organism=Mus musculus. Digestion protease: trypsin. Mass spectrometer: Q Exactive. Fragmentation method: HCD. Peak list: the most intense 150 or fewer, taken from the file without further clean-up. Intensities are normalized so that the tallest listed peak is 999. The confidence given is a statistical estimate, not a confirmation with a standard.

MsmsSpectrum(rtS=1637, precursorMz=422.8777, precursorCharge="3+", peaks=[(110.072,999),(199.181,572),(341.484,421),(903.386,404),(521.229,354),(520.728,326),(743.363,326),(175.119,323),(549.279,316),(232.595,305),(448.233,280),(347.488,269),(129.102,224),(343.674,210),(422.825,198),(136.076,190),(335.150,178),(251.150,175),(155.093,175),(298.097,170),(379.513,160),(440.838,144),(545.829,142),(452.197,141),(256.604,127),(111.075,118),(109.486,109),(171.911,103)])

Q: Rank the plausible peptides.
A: LLHC[Carbamidomethyl]GHTIC[Carbamidomethyl]R
Confidence in the match: 99%

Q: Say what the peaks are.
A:
mz,ion
110.072,immonium H
111.075,immonium H 13C
175.119,y1
199.181,a2
251.150,int. LH
298.097,int. HC[Carbamidomethyl]
335.150,y2
343.674,y5(2+)
347.488,y8(3+)
448.233,y3
452.197,y7(2+)
520.728,y8(2+)
521.229,y8(2+) 13C
549.279,y4
743.363,y6
903.386,y7